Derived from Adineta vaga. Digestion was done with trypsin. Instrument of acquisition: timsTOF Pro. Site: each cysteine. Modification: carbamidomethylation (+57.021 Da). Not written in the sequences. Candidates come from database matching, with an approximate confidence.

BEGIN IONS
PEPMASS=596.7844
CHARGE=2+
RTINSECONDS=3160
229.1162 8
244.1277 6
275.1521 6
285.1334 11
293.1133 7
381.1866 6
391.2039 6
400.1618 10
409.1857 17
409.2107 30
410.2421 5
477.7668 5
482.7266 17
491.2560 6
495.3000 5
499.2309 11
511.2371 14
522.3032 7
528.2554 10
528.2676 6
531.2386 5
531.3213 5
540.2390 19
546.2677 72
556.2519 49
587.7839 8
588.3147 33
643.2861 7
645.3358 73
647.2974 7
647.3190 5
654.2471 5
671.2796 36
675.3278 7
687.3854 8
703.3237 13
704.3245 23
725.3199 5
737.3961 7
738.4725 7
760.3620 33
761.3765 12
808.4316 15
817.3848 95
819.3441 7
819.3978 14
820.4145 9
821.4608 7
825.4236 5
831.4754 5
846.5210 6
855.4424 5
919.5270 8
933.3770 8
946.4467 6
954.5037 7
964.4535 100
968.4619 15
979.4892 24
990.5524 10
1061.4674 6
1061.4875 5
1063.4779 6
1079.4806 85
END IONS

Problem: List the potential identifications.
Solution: LDFGDVHFDK (99%)

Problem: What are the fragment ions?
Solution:
964.4535	y8
817.3848	y7
1079.4806	y9
645.3358	y5
546.2677	y4
760.3620	y6
409.2107	y3
540.2390	y9 2+
409.1857	internal GDVH
482.7266	y8 2+
499.2309	internal DVHF
285.1334	internal HF
528.2554	y4-H2O
400.1618	internal HFD
587.7839	parent-H2O 2+
229.1162	b2
647.2974	b6
1061.4674	y9-H2O
244.1277	y2-H2O
946.4467	y8-H2O
531.2386	y9-H2O 2+

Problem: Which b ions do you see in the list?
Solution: b2 and b6.

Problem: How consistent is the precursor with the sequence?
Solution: A theoretical m/z of 596.7853 puts the error at -1.5 ppm.

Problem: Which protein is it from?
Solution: MSP domain-containing protein (IZO911_LOCUS11453, A0A813YM61, Adineta steineri), residues 1329 to 1338 (shared; other genes: 7).